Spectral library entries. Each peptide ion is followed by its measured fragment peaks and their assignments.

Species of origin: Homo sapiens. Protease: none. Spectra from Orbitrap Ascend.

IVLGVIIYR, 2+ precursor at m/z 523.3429
110.072; 42
111.044; 66
113.060; 40
119.049; 21
120.081; 99
125.060; 31
129.055; 22
129.103; 34
131.071; 52
132.102; 45
133.086; 536
133.092; 34
136.076; 349 Y immonium
137.060; 61
139.075; 21
143.118; 23
147.043; 21
151.043; 28
151.097; 21
153.055; 28
155.071; 111
159.092; 20
159.113; 144
165.055; 36
169.134; 21
173.081; 47
173.130; 25
175.097; 30
175.119; 31 y1
177.112; 148
182.082; 34
184.074; 34
185.165; 344 a2
187.108; 35
195.123; 124
199.097; 55
199.181; 54
201.124; 23
211.281; 22
213.160; 157 b2
219.123; 37
221.138; 41
223.064; 36
233.151; 33
235.144; 434
239.150; 81
243.123; 63
247.772; 22
248.807; 23
251.151; 46
261.134; 26
261.160; 28
263.138; 45
269.161; 109
270.144; 29
270.181; 41 internal-VLG
282.051; 29
283.176; 63
285.046; 35
285.163; 35
287.149; 120
327.202; 56
331.176; 54
338.182; 28 y2
342.012; 24
364.195; 252
371.228; 64
375.203; 45
382.245; 57
383.266; 38 b4
393.209; 28
415.254; 41
419.032; 27
419.707; 45
427.250; 28
459.280; 46
495.331; 43
505.207; 59
561.096; 41
564.353; 76 y4
565.090; 115
616.291; 39
651.387; 49
663.419; 68 y5
681.426; 44
716.400; 46
720.441; 422 y6
745.400; 54
774.223; 31
782.482; 255
804.335; 48
818.355; 90
829.486; 140
833.526; 999 y7
858.514; 180
913.520; 41
932.433; 49
932.599; 78 y8
937.474; 231
How sure: 99%

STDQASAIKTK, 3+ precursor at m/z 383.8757
110.071; 200
115.050; 40
116.071; 477 y2-17^2+
120.081; 81
122.010; 34
129.066; 87
129.102; 668 y1-18
131.081; 82
133.061; 219
136.076; 50
143.082; 556
143.088; 49
147.113; 141 y1
159.113; 60
161.092; 294 a2
163.836; 36
166.336; 31
171.077; 168 b2-18
172.108; 34
181.061; 43
181.512; 34
184.073; 37
185.129; 63 internal-AI
189.087; 226 b2
199.072; 56 internal-TD-18
209.057; 70
210.040; 46
212.104; 98
217.082; 90 internal-TD
226.083; 140
227.067; 228
230.150; 200 y2-18
239.648; 131
242.187; 91 internal-IK
244.093; 565 internal-DQ
248.160; 389 y2
257.122; 38
259.165; 103
262.068; 36
264.649; 35
270.109; 72
280.093; 54
280.691; 57 y5^2+
286.104; 67 b3-18
315.131; 81 internal-DQA
315.204; 55 y6-18^2+
321.142; 50
324.208; 88 y6^2+
343.197; 58 internal-ASAI
355.126; 54
355.200; 63
358.246; 79 y3-18
376.255; 454 y3
389.692; 42
403.248; 41
405.842; 44
414.271; 79 internal-AIKT
414.750; 232 y8-18^2+
418.468; 44
423.753; 41 y8^2+
463.751; 103
467.188; 61
485.200; 90 b5-18
489.339; 364 y4
503.563; 48
511.827; 49
522.789; 78 y10-18^2+
524.318; 45
532.295; 82
560.378; 404 y5
572.342; 98
647.409; 833 y6
673.290; 57
718.447; 999 y7
803.136; 51
829.478; 696 y8-17
846.505; 58 y8
961.531; 337 y9
1017.191; 76
How sure: 99%